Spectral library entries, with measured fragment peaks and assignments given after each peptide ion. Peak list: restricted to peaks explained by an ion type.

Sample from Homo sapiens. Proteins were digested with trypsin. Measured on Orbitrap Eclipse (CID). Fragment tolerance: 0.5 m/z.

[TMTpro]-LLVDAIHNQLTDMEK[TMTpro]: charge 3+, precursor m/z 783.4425
(418.32, 4) <b1>
(451.32, 31) <y1>
(452.29, 5) <y1 M+1>
(531.37, 5) <b2>
(533.88, 23) <b7^2>
(580.30, 26) <y2>
(581.35, 5) <y2 M+1>
(590.94, 30) <b8^2>
(630.45, 6) <b3>
(654.96, 72) <b9^2>
(710.47, 38) <y9^2>
(711.48, 100) <b10^2 or y3>
(745.46, 27) <b4>
(746.51, 8) <b4 M+1>
(753.05, 22) <b11-18^2>
(762.12, 15) <b11^2>
(802.56, 15) <y11^2>
(810.64, 13) <b12-18^2>
(816.43, 21) <b5>
(817.49, 6) <b5 M+1>
(819.61, 63) <b12^2>
(826.42, 26) <y4>
(827.44, 5) <y4 M+1>
(885.02, 24) <b13^2>
(927.43, 45) <y5>
(928.44, 18) <y5 M+1>
(929.53, 41) <b6>
(930.54, 15) <b6 M+1>
(940.64, 10) <b14-18^2>
(949.64, 42) <b14^2>
(1022.54, 7) <y6-18>
(1040.44, 23) <y6>
(1041.42, 8) <y6 M+1>
(1066.54, 9) <b7>
(1168.53, 8) <y7>
(1282.56, 14) <y8>
(1283.54, 6) <y8 M+1>
Confidence in the match: 0.99

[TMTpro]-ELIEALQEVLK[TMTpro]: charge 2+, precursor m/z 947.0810
(434.23, 22) <b1>
(451.32, 100) <y1>
(452.30, 15) <y1 M+1>
(547.39, 31) <b2 or y2-17>
(564.37, 49) <y2>
(660.40, 55) <b3>
(661.45, 20) <b3 M+1>
(663.48, 44) <y3>
(789.51, 55) <b4>
(790.39, 15) <b4 M+1>
(792.47, 47) <y4>
(832.47, 20) <a5>
(860.53, 62) <b5>
(861.49, 26) <b5 M+1>
(920.56, 44) <y5>
(973.59, 51) <b6>
(1033.68, 42) <y6>
(1101.60, 36) <b7>
(1104.71, 33) <y7>
(1230.72, 50) <b8>
(1231.69, 15) <b8 M+1>
(1233.79, 43) <y8>
(1329.75, 70) <b9>
(1330.75, 24) <b9 M+1>
(1346.80, 20) <y9>
(1442.84, 57) <b10>
(1443.81, 16) <b10 M+1>
(1459.93, 30) <y10>
(1460.94, 12) <y10 M+1>
Confidence in the match: 0.99

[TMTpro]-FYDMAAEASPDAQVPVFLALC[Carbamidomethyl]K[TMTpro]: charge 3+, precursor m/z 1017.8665
(451.31, 7) <y1>
(528.36, 4) <y6^2>
(611.39, 22) <y2>
(612.38, 4) <y2 M+1>
(626.54, 15) <y8^2>
(724.47, 14) <y3>
(725.46, 3) <y3 M+1>
(787.46, 4) <b12^2>
(795.51, 13) <y4>
(796.53, 4) <y4 M+1>
(851.59, 3) <b13^2>
(861.49, 2) <b4>
(881.48, 14) <y13^2>
(891.89, 4) <b14-18^2>
(901.13, 100) <b14^2>
(908.58, 6) <y5>
(909.59, 2) <y5 M+1>
(925.19, 8) <y14^2>
(932.46, 4) <b5>
(933.48, 3) <b5 M+1>
(1003.50, 3) <b6>
(1055.64, 5) <y6>
(1129.30, 10) <b18^2>
(1132.53, 7) <b7>
(1133.55, 4) <b7 M+1>
(1164.87, 21) <b19^2>
(1203.57, 17) <b8>
(1204.61, 9) <b8 M+1>
(1221.36, 13) <b20^2>
(1251.76, 61) <y8>
(1252.73, 31) <y8 M+1>
(1272.62, 3) <b9-18>
(1273.62, 2) <b9-18 M+1>
(1290.62, 26) <b9>
(1291.62, 15) <b9 M+1>
(1350.80, 6) <y9>
(1351.86, 4) <y9 M+1>
(1478.91, 3) <y10>
(1573.76, 2) <b12>
(1701.77, 3) <b13>
(1702.84, 2) <b13 M+1>
(1761.99, 3) <y13>
(1763.06, 3) <y13 M+1>
(1800.87, 17) <b14>
(1801.82, 12) <b14 M+1>
Confidence in the match: 0.99